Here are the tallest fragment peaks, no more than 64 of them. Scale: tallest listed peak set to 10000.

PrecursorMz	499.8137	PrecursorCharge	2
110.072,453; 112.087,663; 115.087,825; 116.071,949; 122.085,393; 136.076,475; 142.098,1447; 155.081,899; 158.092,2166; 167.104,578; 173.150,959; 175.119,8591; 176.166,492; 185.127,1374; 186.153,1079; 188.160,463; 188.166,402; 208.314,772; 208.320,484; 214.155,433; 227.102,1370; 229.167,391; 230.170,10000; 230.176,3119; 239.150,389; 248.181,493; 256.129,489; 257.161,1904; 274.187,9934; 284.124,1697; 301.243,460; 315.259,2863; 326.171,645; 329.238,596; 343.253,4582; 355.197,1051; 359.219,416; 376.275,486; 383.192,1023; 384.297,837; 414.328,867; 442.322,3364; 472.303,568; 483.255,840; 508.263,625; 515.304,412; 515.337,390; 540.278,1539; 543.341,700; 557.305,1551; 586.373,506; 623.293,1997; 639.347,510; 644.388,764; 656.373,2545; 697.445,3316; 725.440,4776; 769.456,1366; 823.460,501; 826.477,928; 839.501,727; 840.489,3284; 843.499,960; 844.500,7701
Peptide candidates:
1. [+229.1629]-LVGPEVR | 0.80
2. something unlisted | 0.20
Neutral mass: 997.613 Da
Annotated peaks: 175.119 = y1 | 274.187 = y2 | 557.305 = y5 | 656.373 = y6 | 343.253 = b1 | 442.322 = b2 | 725.440 = b5 | 158.092 = y1-NH3 | 257.161 = y2-NH3 | 483.255 = y4-NH3 | 540.278 = y5-NH3 | 639.347 = y6-NH3 | 315.259 = a1 | 414.328 = a2 | 697.445 = a5 | 155.081 = GP internal | 227.102 = PE internal | 284.124 = GPE internal | 326.171 = PEV internal | 383.192 = VGPE internal | 112.087 = imm. R-NH3 | 230.170 = cleaved tag

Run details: Source species: Homo sapiens. Sample details: run type: fraction series; material: cells; fraction: 4. Proteins were subjected to digestion with trypsin. The mass spectrometer used was Q Exactive HF, with HCD as the fragmentation method.